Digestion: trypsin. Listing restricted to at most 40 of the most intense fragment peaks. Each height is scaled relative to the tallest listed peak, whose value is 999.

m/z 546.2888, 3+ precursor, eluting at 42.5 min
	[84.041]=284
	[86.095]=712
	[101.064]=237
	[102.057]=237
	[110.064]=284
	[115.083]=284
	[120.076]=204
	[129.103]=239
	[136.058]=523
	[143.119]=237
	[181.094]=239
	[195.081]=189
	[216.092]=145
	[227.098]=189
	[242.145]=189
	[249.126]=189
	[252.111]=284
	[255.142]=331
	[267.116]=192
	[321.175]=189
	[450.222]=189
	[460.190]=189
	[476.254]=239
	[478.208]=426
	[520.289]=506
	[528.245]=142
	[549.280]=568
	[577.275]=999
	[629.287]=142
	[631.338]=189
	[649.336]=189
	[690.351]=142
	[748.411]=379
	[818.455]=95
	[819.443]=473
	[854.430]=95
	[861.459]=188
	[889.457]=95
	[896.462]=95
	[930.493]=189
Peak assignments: 577.275 b(6), 86.095 imm. L/I, 549.280 a(6), 520.289 y(4), 819.443 y(7), 478.208 b(5), 748.411 y(6), 255.142 y(2)-NH3, 252.111 b(3), 102.057 imm. E, 249.126 int FT, 460.190 b(5)-H2O, 649.336 y(5), 861.459 a(9), 690.351 b(7), 889.457 b(9)
Ranking:
  HGGPEVLQAVEFTPR (very high, 99%)
Modifications: none
Calculated mass: 1635.8369 Da
Cleavages seen: 8 of 14
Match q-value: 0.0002
Precursor neutral mass: 1635.845 Da
Order not shown by the fragments: H1-G3, P4-E5, F12-R15